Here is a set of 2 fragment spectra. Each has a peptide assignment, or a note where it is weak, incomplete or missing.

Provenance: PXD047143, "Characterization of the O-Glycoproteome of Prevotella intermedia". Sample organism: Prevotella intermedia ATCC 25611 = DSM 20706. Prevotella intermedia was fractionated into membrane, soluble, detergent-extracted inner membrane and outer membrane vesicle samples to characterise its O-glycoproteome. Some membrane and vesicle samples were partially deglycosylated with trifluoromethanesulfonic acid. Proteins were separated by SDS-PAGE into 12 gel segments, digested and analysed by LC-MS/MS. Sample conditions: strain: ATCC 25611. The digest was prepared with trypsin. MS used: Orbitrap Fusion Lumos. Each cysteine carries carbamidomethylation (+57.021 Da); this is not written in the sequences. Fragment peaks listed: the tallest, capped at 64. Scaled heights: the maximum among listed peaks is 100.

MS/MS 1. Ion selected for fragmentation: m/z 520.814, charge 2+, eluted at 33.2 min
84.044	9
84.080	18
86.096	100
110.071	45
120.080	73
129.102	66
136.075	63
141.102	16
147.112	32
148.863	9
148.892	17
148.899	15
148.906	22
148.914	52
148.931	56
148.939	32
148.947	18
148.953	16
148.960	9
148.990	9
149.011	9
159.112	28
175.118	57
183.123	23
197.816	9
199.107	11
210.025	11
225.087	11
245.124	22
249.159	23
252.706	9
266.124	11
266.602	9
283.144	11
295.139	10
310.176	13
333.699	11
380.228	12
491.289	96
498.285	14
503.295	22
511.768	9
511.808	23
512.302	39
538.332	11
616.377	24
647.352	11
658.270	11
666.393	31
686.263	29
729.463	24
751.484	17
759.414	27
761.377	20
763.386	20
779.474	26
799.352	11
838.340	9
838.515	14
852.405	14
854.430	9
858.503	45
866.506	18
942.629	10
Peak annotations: imm L/I at 86.096 | y1 at 175.118 | y7 at 858.503 | parent-NH3(2+) at 512.302 | b5 at 666.393 | b6 at 779.474 | y5 at 616.377 | y6 at 729.463 | parent-H2O(2+) at 511.808 | b1 at 183.123 | y2-NH3 at 245.124 | y4 at 503.295 | b7 at 866.506 | a6 at 751.484 | a7 at 838.515 | b4 at 538.332 | b5(2+) at 333.699 | b2-NH3 at 295.139 | imm E-H2O at 84.044
Candidates, best first:
- (+26)-REILQISR - 80%

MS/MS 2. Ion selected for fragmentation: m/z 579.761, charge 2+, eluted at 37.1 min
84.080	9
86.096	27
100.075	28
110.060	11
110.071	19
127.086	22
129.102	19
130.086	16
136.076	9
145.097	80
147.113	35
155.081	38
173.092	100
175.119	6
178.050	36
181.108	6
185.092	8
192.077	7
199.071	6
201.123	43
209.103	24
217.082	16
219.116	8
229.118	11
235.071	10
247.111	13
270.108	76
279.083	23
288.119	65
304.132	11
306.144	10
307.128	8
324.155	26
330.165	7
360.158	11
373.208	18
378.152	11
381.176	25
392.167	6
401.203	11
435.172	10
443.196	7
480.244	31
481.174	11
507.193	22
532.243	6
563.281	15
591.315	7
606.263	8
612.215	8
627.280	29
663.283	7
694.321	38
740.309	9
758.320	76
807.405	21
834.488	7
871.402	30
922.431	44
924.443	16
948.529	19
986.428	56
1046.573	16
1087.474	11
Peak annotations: b2 at 173.092 | a2 at 145.097 | b3-H2O at 270.108 | y6 at 758.320 | b3 at 288.119 | y8 at 986.428 | int DI-CO at 201.123 | b2-H2O at 155.081 | y1 at 147.113 | y7 at 871.402 | y5 at 627.280 | imm L/I at 86.096 | y1-H2O at 129.102 | a4 at 373.208 | int TD at 217.082 | y1-NH3 at 130.086 | int MEGY at 481.174 | int DIM at 360.158 | b4 at 401.203 | y9 at 1087.474 | int DI at 229.118 | imm K-NH3 at 84.080 | y6-H2O at 740.309 | imm Y at 136.076 | int TDI at 330.165 | b6 at 663.283 | b5 at 532.243 | int TD-H2O at 199.071
Candidates, best first:
- ATDIMMEGYK - 75%